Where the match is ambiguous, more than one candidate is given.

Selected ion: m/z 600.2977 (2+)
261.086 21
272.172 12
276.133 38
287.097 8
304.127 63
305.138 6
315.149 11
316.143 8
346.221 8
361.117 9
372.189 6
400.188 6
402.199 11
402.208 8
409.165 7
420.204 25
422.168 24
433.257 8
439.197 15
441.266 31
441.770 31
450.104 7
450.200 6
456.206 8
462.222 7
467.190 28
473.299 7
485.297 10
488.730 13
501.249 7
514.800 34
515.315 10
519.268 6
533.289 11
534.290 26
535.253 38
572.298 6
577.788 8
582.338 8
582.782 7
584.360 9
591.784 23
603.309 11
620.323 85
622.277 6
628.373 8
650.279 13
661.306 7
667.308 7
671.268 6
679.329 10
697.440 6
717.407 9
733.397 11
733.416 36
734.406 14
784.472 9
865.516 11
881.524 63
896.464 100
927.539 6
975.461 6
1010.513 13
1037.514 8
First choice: [Delta:H(2)C(2)]-YNYLSLDSAK
Confidence in the match: strong
Could also be: -
Precursor error: -5.1 ppm
Cleavages seen: 6 of 9
Source protein: Unconventional myosin-Ib (MYO1B, O43795)
Order taken from the database: D7-K10
Interpreted peaks:
420.20 y4
533.29 y5 +L
620.32 y6 +S
733.42 y7 +L
896.46 y8 +Y
1010.51 y9 +N
304.13 b2 +[Delta:H(2)C(2)]-YN
467.19 b3 +Y
667.31 b5 +LS
402.20 y4-H2O
287.10 b2-NH3
650.28 b5-NH3
276.13 a2
439.20 a3
591.78 prec-NH3++

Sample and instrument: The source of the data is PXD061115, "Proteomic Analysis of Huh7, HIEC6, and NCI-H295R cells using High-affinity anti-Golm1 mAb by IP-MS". The sample under study is from Homo sapiens. The sample: strain: HIEC-6; treatment: anti-Golm1 (GP73) antibody pull-down; extract: immunoprecipitation. The peptides result from digestion with trypsin. For these measurements the instrument was Bruker Daltonics timsTOF series.